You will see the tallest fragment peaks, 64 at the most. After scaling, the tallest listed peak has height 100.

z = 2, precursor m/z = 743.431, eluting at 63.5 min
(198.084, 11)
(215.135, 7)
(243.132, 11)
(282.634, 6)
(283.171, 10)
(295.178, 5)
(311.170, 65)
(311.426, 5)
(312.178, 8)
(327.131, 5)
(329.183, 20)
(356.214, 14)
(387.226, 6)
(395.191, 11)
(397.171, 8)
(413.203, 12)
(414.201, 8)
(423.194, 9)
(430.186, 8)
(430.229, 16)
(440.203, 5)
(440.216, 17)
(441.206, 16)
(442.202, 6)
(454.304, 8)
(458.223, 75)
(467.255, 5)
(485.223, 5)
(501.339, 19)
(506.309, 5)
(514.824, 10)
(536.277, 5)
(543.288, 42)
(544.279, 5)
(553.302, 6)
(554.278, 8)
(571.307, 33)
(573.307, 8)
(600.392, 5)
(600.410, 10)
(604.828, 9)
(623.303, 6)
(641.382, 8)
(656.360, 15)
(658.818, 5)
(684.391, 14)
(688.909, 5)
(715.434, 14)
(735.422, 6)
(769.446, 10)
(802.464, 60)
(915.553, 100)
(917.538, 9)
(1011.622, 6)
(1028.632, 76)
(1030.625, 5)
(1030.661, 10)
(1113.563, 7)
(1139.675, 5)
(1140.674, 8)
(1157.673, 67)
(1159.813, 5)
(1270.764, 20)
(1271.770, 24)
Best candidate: [Carbamidomethyl]-GTIEILSDVQLIK
Conf.: 0.45
Identified fragments: 501.339 is y4; 600.410 is y5; 715.434 is y6; 802.464 is y7; 915.553 is y8; 1028.632 is y9; 514.824 is y9^2; 1157.673 is y10; 1270.764 is y11; 329.183 is b3; 458.223 is b4; 571.307 is b5; 684.391 is b6; 1113.563 is b10; 506.309 is y9-NH3^2; 1139.675 is y10-H2O; 198.084 is b2-H2O; 311.170 is b3-H2O; 440.216 is b4-H2O; 553.302 is b5-H2O; 430.229 is a4; 243.132 is internal IE; 454.304 is internal VQLI; 1271.770 is y11 M+1

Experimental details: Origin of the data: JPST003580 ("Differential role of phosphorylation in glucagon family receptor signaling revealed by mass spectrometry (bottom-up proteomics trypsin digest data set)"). The specimen is from Homo sapiens. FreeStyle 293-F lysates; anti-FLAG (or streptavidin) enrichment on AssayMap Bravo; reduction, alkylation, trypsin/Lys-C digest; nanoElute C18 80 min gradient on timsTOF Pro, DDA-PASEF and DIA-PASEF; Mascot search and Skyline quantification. Experimental condition: strain: FreeStyle 293-F; material: cells; treatment: vehicle (DMSO); time: 10 min. The protein sample was treated with trypsin for digestion.